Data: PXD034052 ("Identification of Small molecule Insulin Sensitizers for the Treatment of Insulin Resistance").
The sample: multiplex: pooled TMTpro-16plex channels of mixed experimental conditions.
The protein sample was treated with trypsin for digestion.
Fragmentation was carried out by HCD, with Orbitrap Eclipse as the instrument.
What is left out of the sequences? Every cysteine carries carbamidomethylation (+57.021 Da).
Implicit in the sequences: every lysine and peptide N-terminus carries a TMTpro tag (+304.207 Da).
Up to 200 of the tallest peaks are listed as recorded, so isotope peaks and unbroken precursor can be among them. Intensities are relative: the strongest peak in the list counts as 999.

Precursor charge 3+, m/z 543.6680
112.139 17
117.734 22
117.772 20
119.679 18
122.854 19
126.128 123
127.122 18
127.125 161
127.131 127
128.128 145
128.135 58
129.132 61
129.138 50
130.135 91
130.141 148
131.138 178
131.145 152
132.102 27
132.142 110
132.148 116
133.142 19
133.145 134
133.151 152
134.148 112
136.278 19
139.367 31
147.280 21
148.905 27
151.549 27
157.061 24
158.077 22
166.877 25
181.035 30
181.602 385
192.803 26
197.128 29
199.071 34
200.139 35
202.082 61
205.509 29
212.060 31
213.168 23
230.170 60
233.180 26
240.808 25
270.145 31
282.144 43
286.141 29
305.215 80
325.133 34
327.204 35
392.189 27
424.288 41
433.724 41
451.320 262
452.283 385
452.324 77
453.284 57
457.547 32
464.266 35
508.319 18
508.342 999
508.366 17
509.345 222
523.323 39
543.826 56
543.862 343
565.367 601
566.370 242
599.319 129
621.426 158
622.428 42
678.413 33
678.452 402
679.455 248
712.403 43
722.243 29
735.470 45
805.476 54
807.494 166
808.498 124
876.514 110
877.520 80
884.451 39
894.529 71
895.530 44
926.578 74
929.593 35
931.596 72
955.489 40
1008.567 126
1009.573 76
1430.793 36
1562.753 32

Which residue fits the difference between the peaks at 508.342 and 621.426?
Here the gap is 113.084, a match for leucine or isoleucine (L/I) with its residue mass of 113.084.

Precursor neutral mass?
By the relation M = (m/z − 1.00728) × 3, M is 1627.982 Da.

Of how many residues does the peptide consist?
9 amino acid residues.

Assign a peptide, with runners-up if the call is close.
* FLLESNLGK - 0.99

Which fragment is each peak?
126.128 -> reporter | 127.122 -> reporter | 127.125 -> reporter | 127.131 -> reporter | 128.128 -> reporter | 128.135 -> reporter | 129.132 -> reporter | 129.138 -> reporter | 130.135 -> reporter | 130.141 -> reporter | 131.138 -> reporter | 131.145 -> reporter | 132.142 -> reporter | 132.148 -> reporter | 133.142 -> reporter | 133.145 -> reporter | 133.151 -> reporter | 134.148 -> reporter | 202.082 -> SN internal | 305.215 -> cleaved tag | 424.288 -> a1 | 451.320 -> y1 | 452.283 -> b1 | 452.324 -> y1 iso1 | 453.284 -> b1 iso1 | 508.342 -> y2 | 509.345 -> y2 iso1 | 565.367 -> b2 | 566.370 -> b2 iso1 | 621.426 -> y3 | 622.428 -> y3 iso1 | 678.452 -> b3 | 679.455 -> b3 iso1 | 735.470 -> y4 | 805.476 -> y5-NH3 | 807.494 -> b4 | 808.498 -> b4 iso1 | 876.514 -> b5-H2O | 877.520 -> b5-H2O iso1 | 894.529 -> b5 | 895.530 -> b5 iso1 | 1008.567 -> b6 | 1009.573 -> b6 iso1

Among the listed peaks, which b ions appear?
b1, b2, b3, b4, b5 and b6.

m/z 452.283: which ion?
Peak at m/z 452.283, assigned b1: the first residue (F), charge 1+.

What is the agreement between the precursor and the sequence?
The calculated m/z comes out at 543.6671, for an error of +1.7 ppm.